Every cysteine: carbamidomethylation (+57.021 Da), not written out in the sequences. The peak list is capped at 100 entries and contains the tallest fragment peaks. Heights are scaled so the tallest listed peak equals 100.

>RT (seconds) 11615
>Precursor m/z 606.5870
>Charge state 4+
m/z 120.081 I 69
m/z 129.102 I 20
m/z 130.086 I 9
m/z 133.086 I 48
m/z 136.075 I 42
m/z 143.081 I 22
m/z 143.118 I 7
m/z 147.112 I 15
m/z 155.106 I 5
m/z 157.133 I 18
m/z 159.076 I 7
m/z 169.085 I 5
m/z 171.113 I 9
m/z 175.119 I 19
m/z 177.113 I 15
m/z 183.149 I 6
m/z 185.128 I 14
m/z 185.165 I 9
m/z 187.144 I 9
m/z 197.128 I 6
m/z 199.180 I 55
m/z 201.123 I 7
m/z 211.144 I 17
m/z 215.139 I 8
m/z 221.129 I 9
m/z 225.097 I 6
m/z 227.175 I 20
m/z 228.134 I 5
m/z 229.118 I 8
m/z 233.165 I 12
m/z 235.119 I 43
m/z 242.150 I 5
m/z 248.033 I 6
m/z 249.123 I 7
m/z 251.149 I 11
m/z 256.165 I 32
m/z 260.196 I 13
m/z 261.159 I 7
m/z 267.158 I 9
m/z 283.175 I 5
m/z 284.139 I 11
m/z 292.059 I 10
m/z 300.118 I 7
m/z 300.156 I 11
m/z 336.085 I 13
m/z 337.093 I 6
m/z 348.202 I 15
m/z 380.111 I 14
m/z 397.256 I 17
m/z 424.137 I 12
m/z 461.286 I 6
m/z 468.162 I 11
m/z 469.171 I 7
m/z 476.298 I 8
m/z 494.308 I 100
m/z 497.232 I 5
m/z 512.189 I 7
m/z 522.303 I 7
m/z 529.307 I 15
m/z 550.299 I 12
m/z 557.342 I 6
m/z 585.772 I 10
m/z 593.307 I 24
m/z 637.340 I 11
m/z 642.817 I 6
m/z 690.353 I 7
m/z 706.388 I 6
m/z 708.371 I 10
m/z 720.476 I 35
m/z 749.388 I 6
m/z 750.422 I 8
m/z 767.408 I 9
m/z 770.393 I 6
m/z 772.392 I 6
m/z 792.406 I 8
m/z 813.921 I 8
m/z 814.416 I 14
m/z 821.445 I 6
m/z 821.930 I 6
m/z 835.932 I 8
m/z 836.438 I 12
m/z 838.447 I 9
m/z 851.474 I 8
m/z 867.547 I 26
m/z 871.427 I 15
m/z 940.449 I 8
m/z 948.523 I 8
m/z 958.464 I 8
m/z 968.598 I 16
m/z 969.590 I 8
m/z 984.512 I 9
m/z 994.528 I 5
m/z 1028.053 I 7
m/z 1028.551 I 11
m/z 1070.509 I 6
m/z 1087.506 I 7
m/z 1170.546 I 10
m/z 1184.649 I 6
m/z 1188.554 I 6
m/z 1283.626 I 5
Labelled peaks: 147.112: y1+ +K; 260.196: y2+ +L; 397.256: y3+ +H; 494.308: y4+ +P; 720.476: y6+ +LL; 867.547: y7+ +F; 968.598: y8+ +T; 821.930: y14++; 1028.053: y18++; 143.081: b2+ +AA; 256.165: b3+ +L; 129.102: y1-H2O+; 130.086: y1-NH3+; 476.298: y4-H2O+; 770.393: b15-NH3++; 300.156: internal LN[+0.9840]A; 348.202: internal LPH; 461.286: internal LLPH; 120.081: F immonium; 136.075: Y immonium; 1028.551: y18++ 13C
Candidate: AALLN[+0.9840]AILHSAYSETFLLPHLK
Certainty: 95%
Elemental formula: C114H179N27O31; Calculated mass: 2422.3260 Da; Mass error: -2.9 ppm; Protein: Nucleolar protein 11 (NOL11, Q9H8H0); Protein positions: 585-606; Protein's organism: Homo sapiens

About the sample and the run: Sample: Homo sapiens. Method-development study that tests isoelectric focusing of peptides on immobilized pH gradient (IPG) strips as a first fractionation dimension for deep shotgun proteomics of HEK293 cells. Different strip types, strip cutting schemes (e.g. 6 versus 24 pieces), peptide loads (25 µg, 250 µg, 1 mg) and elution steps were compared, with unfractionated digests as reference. Proteolytic enzyme: trypsin. Dissociation method: HCD.